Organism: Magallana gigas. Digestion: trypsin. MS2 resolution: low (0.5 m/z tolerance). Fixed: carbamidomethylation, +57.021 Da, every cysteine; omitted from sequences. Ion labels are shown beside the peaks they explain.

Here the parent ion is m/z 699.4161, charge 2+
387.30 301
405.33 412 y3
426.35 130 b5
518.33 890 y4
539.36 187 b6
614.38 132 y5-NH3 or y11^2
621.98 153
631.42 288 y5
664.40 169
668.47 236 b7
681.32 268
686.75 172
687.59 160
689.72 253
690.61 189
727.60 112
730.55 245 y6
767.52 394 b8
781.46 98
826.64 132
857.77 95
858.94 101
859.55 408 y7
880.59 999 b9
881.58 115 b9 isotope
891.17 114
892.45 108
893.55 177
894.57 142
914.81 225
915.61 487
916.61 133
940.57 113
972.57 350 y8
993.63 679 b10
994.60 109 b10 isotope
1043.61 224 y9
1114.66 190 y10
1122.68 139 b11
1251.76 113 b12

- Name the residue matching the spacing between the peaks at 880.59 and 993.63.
  Gap of 113.04 observed, consistent with residue mass 113.08 for leucine or isoleucine (L/I).

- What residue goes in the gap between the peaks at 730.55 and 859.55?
  Gap of 129.00 observed, consistent with residue mass 129.04 for glutamate (E).

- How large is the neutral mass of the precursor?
  From (m/z − 1.00728) × 2 we get 1396.818 Da.

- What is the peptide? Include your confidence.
  1. VAIAALEVLLEEK, probability 99%

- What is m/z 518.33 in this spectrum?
  The peak at m/z 518.33 comes from y4, that is, the last 4 residues (LEEK), charge 1+.

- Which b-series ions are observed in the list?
  b5, b6, b7, b8, b9, b10, b11 and b12.

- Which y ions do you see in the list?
  y3, y4, y5, y6, y7, y8, y9 and y10.